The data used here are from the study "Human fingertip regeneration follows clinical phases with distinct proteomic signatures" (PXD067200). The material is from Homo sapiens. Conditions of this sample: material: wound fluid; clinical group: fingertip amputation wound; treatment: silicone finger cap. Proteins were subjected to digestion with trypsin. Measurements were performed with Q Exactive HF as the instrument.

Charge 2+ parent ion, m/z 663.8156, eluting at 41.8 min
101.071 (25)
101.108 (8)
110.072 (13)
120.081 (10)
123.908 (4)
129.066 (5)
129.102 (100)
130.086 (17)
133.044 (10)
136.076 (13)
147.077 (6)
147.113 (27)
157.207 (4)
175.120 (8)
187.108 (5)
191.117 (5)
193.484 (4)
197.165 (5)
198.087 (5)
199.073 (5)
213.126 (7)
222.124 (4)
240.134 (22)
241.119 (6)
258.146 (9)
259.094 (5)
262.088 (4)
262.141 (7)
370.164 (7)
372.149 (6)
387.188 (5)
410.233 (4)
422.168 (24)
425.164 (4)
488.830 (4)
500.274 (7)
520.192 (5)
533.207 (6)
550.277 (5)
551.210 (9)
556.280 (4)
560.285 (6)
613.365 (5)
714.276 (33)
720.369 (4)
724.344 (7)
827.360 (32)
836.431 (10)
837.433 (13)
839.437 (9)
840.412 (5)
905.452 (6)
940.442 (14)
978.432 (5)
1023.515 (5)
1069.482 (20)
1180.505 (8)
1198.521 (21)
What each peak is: 101.108 is a1, 129.102 is y1-H2O, 130.086 is y1-NH3, 133.044 is immonium C(cam), 136.076 is immonium Y, 147.113 is y1, 240.134 is b2-H2O, 241.119 is b2-NH3, 258.146 is b2, 259.094 is internal EE, 262.141 is y2, 370.164 is b3-NH3, 387.188 is b3, 422.168 is y3, 500.274 is b4, 533.207 is y4-H2O, 551.210 is y4, 613.365 is b5, 714.276 is y5, 827.360 is y6, 905.452 is b7, 940.442 is y7, 1069.482 is y8, 1180.505 is b9, 1198.521 is y9
First choice: KEEIIYEC[Carbamidomethyl]DK
Estimated confidence: very high
Formula: C57H91N13O21S | Monoisotopic mass: 1325.6173 Da | Backbone bonds with an ion: 9 of 9 | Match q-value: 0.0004 | Protein match: C4b-binding protein alpha chain (C4BPA, P04003) | Measured neutral mass: 1325.617 Da | Cleavage: one end was not made by the enzyme | Order not fixed by the main ion series: none